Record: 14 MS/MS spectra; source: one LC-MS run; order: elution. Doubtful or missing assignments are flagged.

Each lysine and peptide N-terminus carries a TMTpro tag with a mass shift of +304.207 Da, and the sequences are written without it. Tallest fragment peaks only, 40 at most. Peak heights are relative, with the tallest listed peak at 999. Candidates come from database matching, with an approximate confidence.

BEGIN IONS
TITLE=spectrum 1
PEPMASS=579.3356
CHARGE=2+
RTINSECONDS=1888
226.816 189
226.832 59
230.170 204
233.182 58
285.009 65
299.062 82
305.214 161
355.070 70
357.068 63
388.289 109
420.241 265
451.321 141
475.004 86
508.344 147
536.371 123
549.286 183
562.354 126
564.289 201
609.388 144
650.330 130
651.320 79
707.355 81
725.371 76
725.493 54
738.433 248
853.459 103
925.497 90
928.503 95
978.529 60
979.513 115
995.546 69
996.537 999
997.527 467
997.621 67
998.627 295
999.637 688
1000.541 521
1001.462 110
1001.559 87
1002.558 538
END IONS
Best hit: none found
Precursor neutral mass: 1156.657 Da

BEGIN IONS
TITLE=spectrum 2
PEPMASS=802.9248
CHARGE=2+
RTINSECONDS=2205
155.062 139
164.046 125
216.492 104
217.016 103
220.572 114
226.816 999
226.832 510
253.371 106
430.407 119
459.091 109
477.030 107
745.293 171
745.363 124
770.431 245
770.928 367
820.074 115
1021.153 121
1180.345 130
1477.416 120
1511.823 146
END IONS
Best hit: no reliable match
Precursor neutral mass: 1603.835 Da

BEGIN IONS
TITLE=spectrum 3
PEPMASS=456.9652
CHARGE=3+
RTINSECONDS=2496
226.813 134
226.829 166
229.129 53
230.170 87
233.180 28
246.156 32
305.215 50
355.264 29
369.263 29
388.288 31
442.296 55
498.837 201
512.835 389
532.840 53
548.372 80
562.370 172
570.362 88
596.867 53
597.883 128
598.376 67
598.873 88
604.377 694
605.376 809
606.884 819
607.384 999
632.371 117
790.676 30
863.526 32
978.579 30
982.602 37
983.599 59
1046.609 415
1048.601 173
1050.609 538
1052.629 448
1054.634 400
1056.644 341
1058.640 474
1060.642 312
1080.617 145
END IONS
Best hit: KSSLVAR - weak, 50%; else other - weak, 50%
Precursor neutral mass: 1367.874 Da
Peak annotations:
229.129	y2-NH3
246.156	y2
305.215	whole tag
369.263	b1^2+
512.835	b4^2+
562.370	b5^2+
597.883	b6^2+
632.371	y6

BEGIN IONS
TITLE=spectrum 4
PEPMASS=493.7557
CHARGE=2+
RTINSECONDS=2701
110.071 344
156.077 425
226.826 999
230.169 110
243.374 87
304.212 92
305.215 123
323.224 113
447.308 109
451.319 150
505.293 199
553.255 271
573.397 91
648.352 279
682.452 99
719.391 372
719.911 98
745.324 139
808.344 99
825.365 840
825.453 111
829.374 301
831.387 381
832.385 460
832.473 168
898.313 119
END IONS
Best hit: none found
Precursor neutral mass: 985.497 Da

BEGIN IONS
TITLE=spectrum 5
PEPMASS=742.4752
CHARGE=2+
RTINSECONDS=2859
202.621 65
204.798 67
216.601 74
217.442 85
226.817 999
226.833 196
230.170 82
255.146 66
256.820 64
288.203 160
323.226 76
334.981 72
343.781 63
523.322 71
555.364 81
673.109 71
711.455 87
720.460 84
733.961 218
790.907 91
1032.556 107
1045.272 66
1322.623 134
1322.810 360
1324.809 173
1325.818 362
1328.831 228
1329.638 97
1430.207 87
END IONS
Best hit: unidentified
Precursor neutral mass: 1482.936 Da

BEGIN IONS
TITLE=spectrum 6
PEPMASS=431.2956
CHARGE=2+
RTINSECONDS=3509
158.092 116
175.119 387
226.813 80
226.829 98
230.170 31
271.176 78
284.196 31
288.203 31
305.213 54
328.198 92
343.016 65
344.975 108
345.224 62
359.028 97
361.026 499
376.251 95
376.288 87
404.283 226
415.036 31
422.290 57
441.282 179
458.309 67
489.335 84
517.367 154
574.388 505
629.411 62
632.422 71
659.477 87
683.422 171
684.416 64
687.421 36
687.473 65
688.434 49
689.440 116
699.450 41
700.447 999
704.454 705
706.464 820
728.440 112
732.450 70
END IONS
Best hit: unidentified
Precursor neutral mass: 860.577 Da

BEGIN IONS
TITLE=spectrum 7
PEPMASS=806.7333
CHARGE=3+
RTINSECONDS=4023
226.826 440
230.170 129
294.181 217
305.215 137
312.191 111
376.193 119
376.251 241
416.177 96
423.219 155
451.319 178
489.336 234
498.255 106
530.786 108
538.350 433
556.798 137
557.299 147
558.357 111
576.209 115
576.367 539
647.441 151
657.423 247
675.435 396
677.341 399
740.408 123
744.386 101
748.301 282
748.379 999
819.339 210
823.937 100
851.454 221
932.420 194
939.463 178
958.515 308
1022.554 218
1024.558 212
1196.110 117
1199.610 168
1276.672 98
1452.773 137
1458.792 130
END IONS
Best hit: unidentified
Precursor neutral mass: 2417.178 Da

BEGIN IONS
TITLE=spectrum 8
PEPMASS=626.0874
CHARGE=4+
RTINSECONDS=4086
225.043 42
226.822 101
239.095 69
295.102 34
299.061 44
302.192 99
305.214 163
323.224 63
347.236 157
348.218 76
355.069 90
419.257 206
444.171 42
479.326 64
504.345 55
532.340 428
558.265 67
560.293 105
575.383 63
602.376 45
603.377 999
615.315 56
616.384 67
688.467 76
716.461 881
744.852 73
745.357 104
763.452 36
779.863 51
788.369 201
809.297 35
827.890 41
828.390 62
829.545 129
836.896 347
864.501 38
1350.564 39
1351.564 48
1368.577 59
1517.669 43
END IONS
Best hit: no confident match
Precursor neutral mass: 2500.320 Da

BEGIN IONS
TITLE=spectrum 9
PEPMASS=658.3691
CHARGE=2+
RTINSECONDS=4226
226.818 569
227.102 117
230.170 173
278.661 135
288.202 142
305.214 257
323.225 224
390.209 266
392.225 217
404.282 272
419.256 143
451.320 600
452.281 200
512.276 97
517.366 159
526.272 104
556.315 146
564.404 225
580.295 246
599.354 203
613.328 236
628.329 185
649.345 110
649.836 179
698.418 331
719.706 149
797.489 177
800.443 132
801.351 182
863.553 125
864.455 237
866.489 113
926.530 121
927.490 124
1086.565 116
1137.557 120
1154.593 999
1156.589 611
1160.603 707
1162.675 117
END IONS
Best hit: FFVVEQSR - very strong, 99%
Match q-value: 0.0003; Precursor neutral mass: 1314.724 Da
Peak annotations:
305.214	whole tag
390.209	y3
452.281	b1
599.354	b2
698.418	b3
797.489	b4
864.455	y7
926.530	b5

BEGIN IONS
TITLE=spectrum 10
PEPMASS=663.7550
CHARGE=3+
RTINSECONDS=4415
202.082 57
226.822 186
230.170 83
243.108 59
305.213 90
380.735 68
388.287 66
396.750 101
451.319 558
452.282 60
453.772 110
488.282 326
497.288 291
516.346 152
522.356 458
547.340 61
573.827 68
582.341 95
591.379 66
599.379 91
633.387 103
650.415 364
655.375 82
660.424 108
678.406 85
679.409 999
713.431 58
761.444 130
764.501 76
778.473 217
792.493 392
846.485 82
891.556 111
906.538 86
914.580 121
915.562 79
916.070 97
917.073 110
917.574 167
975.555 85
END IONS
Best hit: FVVKDVEIK - weak, 45%; else FVRAEKAGAK - very weak, 10%; else other - weak, 45%
Precursor neutral mass: 1988.243 Da
Peak annotations for the first candidate:
305.213	whole tag
451.319	y1
452.282	b1
599.379	b5^2+
650.415	b3
713.431	b7^2+

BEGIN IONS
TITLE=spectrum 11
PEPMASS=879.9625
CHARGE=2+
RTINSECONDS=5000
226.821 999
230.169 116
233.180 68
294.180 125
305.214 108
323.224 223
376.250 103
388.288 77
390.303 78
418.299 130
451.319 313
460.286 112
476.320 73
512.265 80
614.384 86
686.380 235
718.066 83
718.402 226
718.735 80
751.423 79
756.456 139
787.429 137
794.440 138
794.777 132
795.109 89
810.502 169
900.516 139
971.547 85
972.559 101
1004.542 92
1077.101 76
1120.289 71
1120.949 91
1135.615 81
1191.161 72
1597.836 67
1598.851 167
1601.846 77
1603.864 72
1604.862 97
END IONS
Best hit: none found
Precursor neutral mass: 1757.910 Da

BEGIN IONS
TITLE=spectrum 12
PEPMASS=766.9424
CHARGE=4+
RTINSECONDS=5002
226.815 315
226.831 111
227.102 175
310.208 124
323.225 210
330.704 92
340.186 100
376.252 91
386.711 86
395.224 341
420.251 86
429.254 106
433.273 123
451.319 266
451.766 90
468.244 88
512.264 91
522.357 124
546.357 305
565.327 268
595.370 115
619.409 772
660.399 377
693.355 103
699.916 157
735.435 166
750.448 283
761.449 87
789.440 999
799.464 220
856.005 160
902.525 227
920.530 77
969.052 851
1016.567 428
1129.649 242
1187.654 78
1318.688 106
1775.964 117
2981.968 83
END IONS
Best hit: unknown
Precursor neutral mass: 3063.740 Da

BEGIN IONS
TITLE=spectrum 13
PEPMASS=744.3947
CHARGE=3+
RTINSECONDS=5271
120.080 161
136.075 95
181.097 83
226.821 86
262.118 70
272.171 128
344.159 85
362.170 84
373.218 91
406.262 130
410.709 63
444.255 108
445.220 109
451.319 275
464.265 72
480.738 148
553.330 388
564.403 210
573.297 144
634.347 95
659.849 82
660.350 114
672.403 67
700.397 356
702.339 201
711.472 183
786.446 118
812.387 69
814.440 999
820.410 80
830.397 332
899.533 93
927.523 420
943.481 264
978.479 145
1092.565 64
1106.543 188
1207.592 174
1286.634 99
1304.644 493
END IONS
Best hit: TFFNLPTYLQEEATPR - very strong, 99%
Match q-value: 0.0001; Precursor neutral mass: 2230.162 Da
Peak annotations:
120.080	immonium F
136.075	immonium Y
262.118	FN internal
272.171	y2
344.159	PTY-H2O internal
362.170	PTY internal
373.218	y3
406.262	b1
444.255	y4
553.330	b2
573.297	y5
672.403	a3
700.397	b3
702.339	y6
786.446	a4
812.387	y7-H2O
814.440	b4
830.397	y7
899.533	a5
927.523	b5
943.481	y8
1106.543	y9
1207.592	y10
1286.634	y11-H2O
1304.644	y11
Probable second peptide in the scan: NSQGESALNLSLFLK, charge 3, m/z 743.76; its peaks: y1 451.319, y2 564.403, b3 634.347, y3 711.472, b5 820.410, b7 978.479

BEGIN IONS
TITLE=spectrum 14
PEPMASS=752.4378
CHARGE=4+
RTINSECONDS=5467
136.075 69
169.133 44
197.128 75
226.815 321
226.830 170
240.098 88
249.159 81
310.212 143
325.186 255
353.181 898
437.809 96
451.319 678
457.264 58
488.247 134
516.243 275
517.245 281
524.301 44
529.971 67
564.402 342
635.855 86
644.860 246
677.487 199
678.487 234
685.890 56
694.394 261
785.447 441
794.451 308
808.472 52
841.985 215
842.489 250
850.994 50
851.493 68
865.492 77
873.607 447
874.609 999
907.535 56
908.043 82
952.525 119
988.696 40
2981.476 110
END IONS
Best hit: SRPELVNSTVISLLLQSGDELK - strong, 90%
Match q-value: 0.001; Precursor neutral mass: 3005.722 Da
Peak annotations:
451.319	y1
564.402	y2
635.855	b9-H2O^2+
644.860	b9^2+
694.394	b10^2+
785.447	b12-H2O^2+
794.451	b12^2+
808.472	y4
841.985	b13-H2O^2+
842.489	b13-H2O^2+ M+1
850.994	b13^2+
851.493	y13-NH3^2+
865.492	y5
907.535	b14^2+
908.043	b14^2+ M+1
952.525	y6

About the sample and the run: The material is from Bdellovibrio bacteriovorus HD100. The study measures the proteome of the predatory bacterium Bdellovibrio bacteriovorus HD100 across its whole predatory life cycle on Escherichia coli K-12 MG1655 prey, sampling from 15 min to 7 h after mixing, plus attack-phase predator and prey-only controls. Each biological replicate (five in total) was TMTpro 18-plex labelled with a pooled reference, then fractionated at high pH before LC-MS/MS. The sample: strain: HD100 and K-12 MG1655; material: cell pellet; genotype: wild type; medium: Ca/HEPES buffer. The digest was prepared with trypsin. The peptides were measured on Orbitrap Fusion Lumos.